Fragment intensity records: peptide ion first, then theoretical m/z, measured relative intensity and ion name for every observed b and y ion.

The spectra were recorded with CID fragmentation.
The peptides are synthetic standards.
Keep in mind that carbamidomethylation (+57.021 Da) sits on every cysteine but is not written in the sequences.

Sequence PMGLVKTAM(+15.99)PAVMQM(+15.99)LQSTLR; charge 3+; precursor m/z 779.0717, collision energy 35
229.101 9 <b2>, 286.122 9 <b3>, 288.203 11 <y2>, 302.674 2 <y5^2>
359.216 3 <y6^2>, 364.212 3 <b7^2>, 389.251 22 <y3>, 399.206 20 <b4>
473.248 11 <b9^2>, 476.283 100 <y4>, 498.274 41 <b5>, 521.775 7 <b10^2>
557.293 36 <b11^2>, 562.284 21 <y9^2>, 604.341 56 <y5>, 606.828 67 <b12^2>
611.818 12 <y10^2>, 626.369 22 <b6>, 647.336 7 <y11^2>, 672.348 68 <b13^2>
695.863 51 <y12^2>, 717.425 60 <y6>, 727.417 25 <b7>, 736.377 56 <b14^2>
769.380 26 <y13^2>, 798.454 25 <b8>, 809.895 18 <b15^2>, 855.423 14 <y15^2>
864.461 34 <y7>, 919.470 15 <y16^2>, 945.490 45 <b9>, 992.519 72 <y8>
1024.506 35 <b19^2>, 1025.547 59 <y18^2>, 1042.542 9 <b10>, 1054.057 18 <y19^2>
1081.048 16 <b20^2>, 1113.579 12 <b11>, 1119.578 9 <y20^2>, 1123.560 55 <y9>
1212.648 20 <b12>, 1222.628 20 <y10>, 1293.665 1 <y11>, 1343.688 8 <b13>
1390.718 4 <y12>, 1471.747 2 <b14>, 1537.754 1 <y13>, 1618.782 2 <b15>
1731.866 1 <b16>

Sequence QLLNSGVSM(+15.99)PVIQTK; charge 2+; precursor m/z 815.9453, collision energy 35
242.150 2 <b2>, 248.160 4 <y2>, 355.234 7 <b3>, 376.219 23 <y3>
460.250 2 <y8^2>, 469.277 5 <b4>, 489.303 24 <y4>, 538.294 4 <y10^2>
556.309 7 <b5>, 581.810 3 <y11^2>, 588.372 2 <y5>, 613.330 3 <b6>
638.832 4 <y12^2>, 685.424 100 <y6>, 695.374 67 <y13^2>, 712.399 10 <b7>
751.916 6 <y14^2>, 799.431 10 <b8>, 832.460 22 <y7>, 919.492 85 <y8>
946.466 14 <b9>, 1018.560 11 <y9>, 1043.519 1 <b10>, 1075.582 38 <y10>
1142.587 11 <b11>, 1162.614 29 <y11>, 1255.672 18 <b12>, 1276.657 26 <y12>
1383.730 7 <b13>, 1389.741 12 <y13>, 1484.778 4 <b14>, 1502.825 1 <y14>

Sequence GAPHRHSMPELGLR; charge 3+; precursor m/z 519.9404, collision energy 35
173.116 1 <y3^2>, 175.119 3 <y1>, 182.092 1 <b4^2>, 226.119 1 <b3>
260.143 1 <b5^2>, 288.203 1 <y2>, 294.179 1 <y5^2>, 328.672 5 <b6^2>
342.706 40 <y6^2>, 345.224 5 <y3>, 363.178 11 <b4>, 372.188 18 <b7^2>
408.226 3 <y7^2>, 437.709 38 <b8^2>, 458.309 21 <y4>, 519.279 1 <b5>
520.271 1 <y9^2>, 550.756 12 <b10^2>, 587.351 8 <y5>, 598.322 20 <y10^2>
607.298 3 <b11^2>, 635.809 4 <b12^2>, 656.338 5 <b6>, 666.851 32 <y11^2>
684.404 100 <y6>, 692.351 7 <b13^2>, 715.378 59 <y12^2>, 743.370 2 <b7>
815.444 8 <y7>, 874.410 14 <b8>, 902.476 4 <y8>, 971.463 1 <b9>
1039.535 1 <y9>, 1100.505 1 <b10>

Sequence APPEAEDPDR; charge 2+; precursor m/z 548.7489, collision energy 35
169.097 8 <b2>, 175.119 2 <y1>, 266.150 1 <b3>, 290.146 1 <y2>
316.138 1 <y5^2>, 387.199 29 <y3>, 395.193 4 <b4>, 416.178 1 <y7^2>
464.704 60 <y8^2>, 466.230 7 <b5>, 502.226 6 <y4>, 513.230 59 <y9^2>
595.272 5 <b6>, 631.268 8 <y5>, 702.305 9 <y6>, 710.299 25 <b7>
807.352 1 <b8>, 831.348 3 <y7>, 922.379 4 <b9>, 928.401 100 <y8>
1025.453 1 <y9>

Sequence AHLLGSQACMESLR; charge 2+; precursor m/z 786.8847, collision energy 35
288.203 2 <y2>, 322.187 48 <b3>, 354.195 2 <b7^2>, 375.235 9 <y3>
389.714 1 <b8^2>, 435.271 18 <b4>, 492.293 10 <b5>, 504.278 9 <y4>
535.250 1 <b10^2>, 541.242 2 <y9^2>, 579.325 11 <b6>, 626.295 2 <y11^2>
635.318 13 <y5>, 643.287 2 <b12^2>, 682.837 14 <y12^2>, 707.383 16 <b7>
751.366 22 <y13^2>, 778.421 68 <b8>, 795.349 17 <y6>, 866.386 28 <y7>
938.451 16 <b9>, 994.444 16 <y8>, 1069.492 10 <b10>, 1081.476 30 <y9>
1138.498 100 <y10>, 1198.534 12 <b11>, 1251.582 60 <y11>, 1285.566 2 <b12>
1364.666 46 <y12>, 1398.650 7 <b13>

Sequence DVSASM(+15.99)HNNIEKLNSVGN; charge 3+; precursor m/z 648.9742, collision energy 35
190.082 1 <y2>, 215.103 9 <b2>, 289.151 6 <y3>, 302.135 4 <b3>
366.206 3 <y7^2>, 373.172 4 <b4>, 376.183 3 <y4>, 460.204 8 <b5>
486.696 6 <b9^2>, 487.269 9 <y9^2>, 490.226 4 <y5>, 543.238 63 <b10^2>
544.291 8 <y10^2>, 601.312 8 <y11^2>, 603.310 7 <y6>, 607.239 15 <b6>
607.759 15 <b11^2>, 669.842 3 <y12^2>, 728.348 12 <b13^2>, 731.405 7 <y7>
743.359 7 <y13^2>, 744.298 5 <b7>, 785.370 24 <b14^2>, 786.875 18 <y14^2>
822.394 9 <y15^2>, 828.886 11 <b15^2>, 858.341 28 <b8>, 860.447 29 <y8>
865.910 100 <y16^2>, 878.420 88 <b16^2>, 906.931 51 <b17^2>, 915.444 7 <y17^2>
972.384 7 <b9>, 973.531 6 <y9>, 1085.468 3 <b10>, 1087.574 1 <y10>
1201.617 1 <y11>, 1214.511 2 <b11>, 1342.606 1 <b12>

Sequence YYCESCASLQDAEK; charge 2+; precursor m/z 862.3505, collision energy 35
276.155 3 <y2>, 327.134 6 <b2>, 347.193 10 <y3>, 462.219 35 <y4>
487.165 19 <b3>, 511.235 1 <y9^2>, 590.278 41 <y5>, 616.207 15 <b4>
619.272 1 <y11^2>, 699.287 100 <y12^2>, 703.239 47 <b5>, 703.362 47 <y6>
780.819 12 <y13^2>, 790.394 84 <y7>, 934.307 30 <b7>, 1021.339 58 <b8>
1021.462 58 <y9>, 1108.494 83 <y10>, 1134.423 16 <b9>, 1237.536 47 <y11>
1262.482 21 <b10>, 1377.509 16 <b11>, 1397.567 37 <y12>, 1448.546 6 <b12>
1560.630 3 <y13>, 1577.588 18 <b13>

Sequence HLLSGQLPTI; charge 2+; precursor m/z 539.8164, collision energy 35
233.150 3 <y2>, 251.150 1 <b2>, 318.677 1 <b6^2>, 330.202 67 <y3>
364.234 1 <b3>, 375.219 1 <b7^2>, 423.745 5 <b8^2>, 443.286 13 <y4>
451.266 2 <b4>, 474.269 19 <b9^2>, 508.288 3 <b5>, 571.345 1 <y5>
628.366 1 <y6>, 636.346 13 <b6>, 715.398 2 <y7>, 749.430 100 <b7>
828.483 1 <y8>, 846.483 1 <b8>, 941.567 1 <y9>, 947.531 4 <b9>

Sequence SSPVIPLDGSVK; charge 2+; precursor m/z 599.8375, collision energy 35
175.071 1 <b2>, 246.181 1 <y2>, 272.124 1 <b3>, 333.213 1 <y3>
358.203 1 <y7^2>, 371.193 4 <b4>, 390.235 1 <y4>, 484.277 15 <b5>
505.262 1 <y5>, 512.805 100 <y10^2>, 556.322 1 <y11^2>, 618.346 1 <y6>
694.413 1 <b7>, 715.398 33 <y7>, 809.440 1 <b8>, 828.483 7 <y8>
866.462 1 <b9>, 927.551 1 <y9>, 953.494 1 <b10>, 1024.604 2 <y10>
1052.562 1 <b11>

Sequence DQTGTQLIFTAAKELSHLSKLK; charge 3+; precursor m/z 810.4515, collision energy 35
244.093 5 <b2>, 260.197 1 <y2>, 345.140 3 <b3>, 363.237 1 <y6^2>
388.292 1 <y3>, 402.162 1 <b4>, 463.295 1 <y8^2>, 475.324 1 <y4>
503.210 2 <b5>, 527.816 2 <y9^2>, 588.408 2 <y5>, 627.382 2 <y11^2>
631.268 1 <b6>, 688.364 3 <b13^2>, 713.425 2 <y13^2>, 725.467 4 <y6>
744.352 5 <b7>, 752.886 6 <b14^2>, 786.959 11 <y14^2>, 812.499 1 <y7>
843.501 11 <y15^2>, 857.436 4 <b8>, 900.043 15 <y16^2>, 921.473 3 <b17^2>
925.583 3 <y8>, 964.072 13 <y17^2>, 978.015 4 <b18^2>, 1004.505 1 <b9>
1014.596 16 <y18^2>, 1021.531 3 <b19^2>, 1043.107 73 <y19^2>, 1054.625 2 <y9>
1085.579 8 <b20^2>, 1093.631 100 <y20^2>, 1105.552 3 <b10>, 1142.121 8 <b21^2>
1157.660 1 <y21^2>, 1176.589 1 <b11>, 1182.720 1 <y10>, 1247.627 1 <b12>
1253.758 1 <y11>, 1324.795 1 <y12>, 1375.722 1 <b13>, 1425.842 1 <y13>
1504.764 1 <b14>, 1572.911 1 <y14>

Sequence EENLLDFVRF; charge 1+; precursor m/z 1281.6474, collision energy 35
373.135 1 <b3>, 421.256 12 <y3>, 486.219 1 <b4>, 568.324 100 <y4>
599.304 1 <b5>, 683.351 8 <y5>, 714.330 2 <b6>, 796.435 3 <y6>
861.399 3 <b7>, 909.519 7 <y7>, 960.467 2 <b8>, 1023.562 62 <y8>
1116.568 48 <b9>, 1152.605 36 <y9>

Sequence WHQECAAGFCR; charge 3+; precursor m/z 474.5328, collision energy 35
175.119 2 <y1>, 226.606 1 <b3^2>, 241.613 4 <y3^2>, 270.123 7 <y4^2>
291.127 1 <b4^2>, 305.642 11 <y5^2>, 324.146 1 <b2>, 335.150 6 <y2>
341.160 4 <y6^2>, 371.142 8 <b5^2>, 406.661 24 <b6^2>, 421.176 3 <y7^2>
442.179 100 <b7^2>, 470.690 1 <b8^2>, 482.218 16 <y3>, 539.240 65 <y4>
544.224 4 <b9^2>, 549.726 1 <y9^2>, 581.247 2 <b4>, 610.277 21 <y5>
618.256 1 <y10^2>, 624.240 2 <b10^2>, 681.314 5 <y6>, 741.277 2 <b5>
812.314 8 <b6>, 883.352 3 <b7>, 940.373 1 <b8>